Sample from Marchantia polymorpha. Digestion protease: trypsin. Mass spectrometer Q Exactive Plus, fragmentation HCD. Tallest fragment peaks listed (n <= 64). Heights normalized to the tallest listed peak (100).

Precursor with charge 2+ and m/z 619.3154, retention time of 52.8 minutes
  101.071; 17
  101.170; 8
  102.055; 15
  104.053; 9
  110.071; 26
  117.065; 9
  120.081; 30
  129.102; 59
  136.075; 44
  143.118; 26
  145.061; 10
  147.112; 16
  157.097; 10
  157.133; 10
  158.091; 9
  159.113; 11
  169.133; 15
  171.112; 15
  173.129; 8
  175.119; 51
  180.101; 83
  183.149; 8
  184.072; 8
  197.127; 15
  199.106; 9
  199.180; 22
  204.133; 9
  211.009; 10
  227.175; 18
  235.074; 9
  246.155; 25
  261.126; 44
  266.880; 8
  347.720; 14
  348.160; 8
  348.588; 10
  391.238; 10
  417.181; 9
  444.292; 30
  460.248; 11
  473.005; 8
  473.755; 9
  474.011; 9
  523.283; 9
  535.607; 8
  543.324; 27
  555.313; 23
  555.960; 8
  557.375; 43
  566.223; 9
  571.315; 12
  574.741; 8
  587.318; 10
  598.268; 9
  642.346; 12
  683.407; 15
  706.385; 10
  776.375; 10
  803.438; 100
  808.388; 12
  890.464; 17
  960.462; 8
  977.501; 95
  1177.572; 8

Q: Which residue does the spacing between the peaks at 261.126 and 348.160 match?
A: The gap equals 87.034 and corresponds to serine (S), which has a residue mass of 87.032.

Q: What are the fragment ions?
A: 175.12 y1, 246.16 y2, 543.32 y5, 706.39 y6, 803.44 y7, 890.46 y8, 977.50 y9, 261.13 b2, 348.16 b3, 158.09 y1-NH3, 197.13 b2-CH4SO, 417.18 b4-H2O, 587.32 prec-CH4SO^2+, 104.05 imm. M, 136.08 imm. Y

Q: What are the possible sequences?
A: LM[Oxidation]SSPYPSLAR (prob. 99%)

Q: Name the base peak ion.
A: m/z 803.438 is identified as y7, representing the last 7 residues (PYPSLAR), charge 1+.

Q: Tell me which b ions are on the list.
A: b2 and b3.